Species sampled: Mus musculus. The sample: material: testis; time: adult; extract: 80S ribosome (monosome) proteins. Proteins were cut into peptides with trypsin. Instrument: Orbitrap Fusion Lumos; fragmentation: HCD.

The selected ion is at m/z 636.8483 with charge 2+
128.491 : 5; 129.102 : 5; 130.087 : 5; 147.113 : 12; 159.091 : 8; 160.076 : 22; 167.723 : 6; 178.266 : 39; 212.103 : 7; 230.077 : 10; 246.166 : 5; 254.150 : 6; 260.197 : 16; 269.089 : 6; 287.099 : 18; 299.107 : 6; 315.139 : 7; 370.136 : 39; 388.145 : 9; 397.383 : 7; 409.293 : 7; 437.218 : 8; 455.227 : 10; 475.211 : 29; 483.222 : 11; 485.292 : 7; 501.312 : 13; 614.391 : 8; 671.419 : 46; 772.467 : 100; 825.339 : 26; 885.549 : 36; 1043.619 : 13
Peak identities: 501.312 [y_4] | 614.391 [y_5] | 671.419 [y_6] | 772.467 [y_7] | 885.549 [y_8] | 1043.619 [y_10] | 230.077 [b_2] | 287.099 [b_3] | 388.145 [b_4] | 485.292 [y_9-NH3++] | 269.089 [b_3-H2O] | 370.136 [b_4-H2O] | 483.222 [b_5-H2O]
Matches:
  [+43.0058]-DAGTITGLNVLR (very likely, 85%)
PTMs: carbamylation on the N-terminus
Theoretical neutral mass: 1271.6834 Da
Error: -1.0 ppm
Share of listed intensity explained: 57%
Cleavages seen: 7 of 11